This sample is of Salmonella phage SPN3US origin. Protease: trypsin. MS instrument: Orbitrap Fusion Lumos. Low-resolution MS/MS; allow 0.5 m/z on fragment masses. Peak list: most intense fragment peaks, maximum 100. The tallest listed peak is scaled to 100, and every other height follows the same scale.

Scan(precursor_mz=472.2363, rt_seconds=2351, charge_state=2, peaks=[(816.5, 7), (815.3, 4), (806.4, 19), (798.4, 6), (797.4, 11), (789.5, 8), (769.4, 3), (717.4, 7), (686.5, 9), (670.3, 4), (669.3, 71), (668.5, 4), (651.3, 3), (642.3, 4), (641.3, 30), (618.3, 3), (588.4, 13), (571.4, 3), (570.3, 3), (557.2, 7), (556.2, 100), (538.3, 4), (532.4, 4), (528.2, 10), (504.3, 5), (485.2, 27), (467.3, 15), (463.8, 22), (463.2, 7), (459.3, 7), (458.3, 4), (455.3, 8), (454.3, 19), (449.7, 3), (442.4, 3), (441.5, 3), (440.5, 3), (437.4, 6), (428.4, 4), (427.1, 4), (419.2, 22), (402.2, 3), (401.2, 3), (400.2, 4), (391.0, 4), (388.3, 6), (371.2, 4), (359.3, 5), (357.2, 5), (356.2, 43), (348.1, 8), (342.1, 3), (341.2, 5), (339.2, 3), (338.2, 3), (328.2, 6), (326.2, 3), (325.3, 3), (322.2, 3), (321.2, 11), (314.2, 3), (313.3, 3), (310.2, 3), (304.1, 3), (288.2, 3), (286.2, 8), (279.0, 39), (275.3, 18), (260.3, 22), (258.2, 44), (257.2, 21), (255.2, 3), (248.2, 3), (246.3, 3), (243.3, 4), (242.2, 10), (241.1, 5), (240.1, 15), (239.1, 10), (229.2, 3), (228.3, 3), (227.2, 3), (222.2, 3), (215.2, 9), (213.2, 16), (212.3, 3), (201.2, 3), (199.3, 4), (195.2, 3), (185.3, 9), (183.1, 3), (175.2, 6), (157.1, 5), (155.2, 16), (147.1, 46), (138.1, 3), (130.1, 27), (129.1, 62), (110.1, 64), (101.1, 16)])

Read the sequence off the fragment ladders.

Since the precursor at m/z 472.2363 has charge 2+, its neutral mass is 942.458 Da.

y ladder from the C-terminus, baseline water + proton = 19.018:
y1 147.1: +128.1 = K/Q
y2 275.3: +128.2 = K/Q
y3 388.3: +113.0 = L/I
y4 459.3: +71.0 = A
y5 588.4: +129.1 = E
y? 806.4: +218.0 = a gap (could be A + F, or A + M(+15.99), or M + S, in either order)
The whole peptide (MH+) lies 137.1 above the last y ion, matching H

b ladder, read from the N-terminal end, beginning with a proton (1.007):
b? 356.2: +355.2 = a gap, not read here
b? 485.2: +129.0 = E
b? 556.2: +71.0 = A
b? 669.3: +113.1 = L/I
b? 797.4: +128.1 = K/Q
Delta (MH+ - H2O - last b): 128.1 = K/Q

These steps get as far as H[gap 218.0]EAL(K/Q)(K/Q), leaving the gaps open. Leu and Ile weigh the same, so both are written L.

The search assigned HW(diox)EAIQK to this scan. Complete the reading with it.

W(diox) accounts for the 218.0 gap (calc. 218.069).
The peptide's calculated mass is 942.456 Da.

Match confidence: 0.90
Interpreted peaks: {"147.1": "y1", "275.3": "y2", "388.3": "y3", "459.3": "y4", "588.4": "y5", "806.4": "y6", "356.2": "b2", "485.2": "b3", "556.2": "b4", "669.3": "b5", "797.4": "b6", "129.1": "y1-18", "257.2": "y2-18", "258.2": "y2-17", "371.2": "y3-17", "442.4": "y4-17", "570.3": "y5-18", "789.5": "y6-17", "338.2": "b2-18", "467.3": "b3-18", "538.3": "b4-18", "651.3": "b5-18", "328.2": "a2", "357.2": "b2 iso1", "557.2": "b4 iso1", "670.3": "b5 iso1", "798.4": "b6 iso1"}